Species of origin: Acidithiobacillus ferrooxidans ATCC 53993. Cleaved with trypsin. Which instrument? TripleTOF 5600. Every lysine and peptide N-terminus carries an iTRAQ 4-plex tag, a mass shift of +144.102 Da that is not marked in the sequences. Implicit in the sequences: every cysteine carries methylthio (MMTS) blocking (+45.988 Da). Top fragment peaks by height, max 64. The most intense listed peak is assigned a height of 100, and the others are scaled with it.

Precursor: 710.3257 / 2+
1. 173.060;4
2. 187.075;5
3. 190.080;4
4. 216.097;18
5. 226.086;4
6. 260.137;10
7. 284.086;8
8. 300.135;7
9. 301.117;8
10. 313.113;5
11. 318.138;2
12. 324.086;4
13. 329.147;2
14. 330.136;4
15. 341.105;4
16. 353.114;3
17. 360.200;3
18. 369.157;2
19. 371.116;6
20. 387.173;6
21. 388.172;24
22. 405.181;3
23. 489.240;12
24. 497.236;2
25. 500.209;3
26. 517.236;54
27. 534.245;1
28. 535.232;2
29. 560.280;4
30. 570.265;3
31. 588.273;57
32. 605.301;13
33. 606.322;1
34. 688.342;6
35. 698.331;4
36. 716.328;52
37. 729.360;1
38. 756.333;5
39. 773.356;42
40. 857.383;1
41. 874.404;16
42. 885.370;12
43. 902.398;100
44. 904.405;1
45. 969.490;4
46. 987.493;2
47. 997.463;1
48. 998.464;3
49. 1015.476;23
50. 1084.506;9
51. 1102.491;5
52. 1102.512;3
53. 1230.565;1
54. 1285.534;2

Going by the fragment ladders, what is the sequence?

The precursor sits at m/z 710.3257 with charge 2+, so the neutral mass is 1418.637 Da.

The b series goes from the N-terminus, and its starting value is a proton (1.007):
b1 260.137: +259.130 = D with the terminal +144.10
b3 517.236: +257.099 = a gap that may be A + W, or E + Q (this step gives no order)
b4 588.273: +71.037 = A
b5 716.328: +128.055 = Q
b6 773.356: +57.028 = G
b7 902.398: +129.042 = E
b8 1015.476: +113.078 = L/I
b9 1102.512: +87.036 = S
b10 1230.565: +128.053 = Q
Gap from the last b ion to MH+ - H2O: 171.07 = a gap that may be G + N (this step gives no order)

Partial sequence: D[257.099 Da]AQGELSQ[171.07 Da]. Leu and Ile weigh the same, so both are written L.

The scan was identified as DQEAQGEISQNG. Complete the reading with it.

Gap 257.099 -> QE (257.101)
Gap 171.07 -> NG (171.064)
Calculated mass 1418.640 Da; observed 1418.637 Da.

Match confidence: 0.99
Identified fragments: 190.080 -> y2; 216.097 -> internal SQ; 260.137 -> b1; 301.117 -> y3-NH3; 318.138 -> y3; 329.147 -> internal QEA; 360.200 -> a2; 489.240 -> a3; 500.209 -> b3-NH3; 517.236 -> b3; 560.280 -> a4; 570.265 -> b4-H2O; 588.273 -> b4; 698.331 -> b5-H2O; 716.328 -> b5; 756.333 -> b6-NH3; 773.356 -> b6; 874.404 -> a7; 885.370 -> b7-NH3; 902.398 -> b7; 997.463 -> b8-H2O; 998.464 -> b8-NH3; 1015.476 -> b8; 1084.506 -> b9-H2O; 1102.512 -> b9; 1230.565 -> b10